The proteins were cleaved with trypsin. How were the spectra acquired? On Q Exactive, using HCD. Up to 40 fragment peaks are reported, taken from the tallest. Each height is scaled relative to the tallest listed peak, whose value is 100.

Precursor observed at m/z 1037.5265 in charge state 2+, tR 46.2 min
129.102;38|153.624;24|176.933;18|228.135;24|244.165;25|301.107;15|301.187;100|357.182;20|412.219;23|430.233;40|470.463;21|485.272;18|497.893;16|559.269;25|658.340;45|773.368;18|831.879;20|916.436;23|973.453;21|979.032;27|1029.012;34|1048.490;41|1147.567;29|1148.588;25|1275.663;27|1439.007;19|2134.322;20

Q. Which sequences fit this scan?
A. KNLEEGQKVQFDVEEGPK
Confidence in the match: 99%
Alternative assignments: none found

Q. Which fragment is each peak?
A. y1-H2O 129.102, internal-NL 228.135, y2 244.165, y3 301.187, y4-H2O 412.219, y4 430.233, b4 485.272, y5 559.269, y6 658.340, y7 773.368, prec-NH3++ 1029.012, y9 1048.490, y10 1147.567, y11 1275.663

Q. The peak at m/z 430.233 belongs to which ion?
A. The ion at m/z 430.233 is y4, corresponding to the last 4 residues (EGPK), charge 1+.

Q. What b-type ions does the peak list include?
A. b4.

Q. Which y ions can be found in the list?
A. y2, y3, y4, y5, y6, y7, y9, y10 and y11.

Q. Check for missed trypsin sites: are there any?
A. Yes; the enzyme missed 2, after K1 and K8.